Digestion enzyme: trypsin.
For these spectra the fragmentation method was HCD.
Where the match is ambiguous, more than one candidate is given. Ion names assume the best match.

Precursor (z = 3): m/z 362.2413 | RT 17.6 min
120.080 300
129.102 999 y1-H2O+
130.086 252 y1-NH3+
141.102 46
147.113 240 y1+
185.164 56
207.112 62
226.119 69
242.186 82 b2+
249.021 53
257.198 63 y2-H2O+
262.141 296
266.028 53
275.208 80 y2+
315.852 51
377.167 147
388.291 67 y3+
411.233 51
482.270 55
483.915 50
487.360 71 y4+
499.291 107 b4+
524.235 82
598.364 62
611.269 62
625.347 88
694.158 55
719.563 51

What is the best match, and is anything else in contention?
#1 KIQEVVIKK (99%)

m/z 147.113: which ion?
The peak at m/z 147.113 belongs to y1+, i.e. the last residue (K), charge 1+.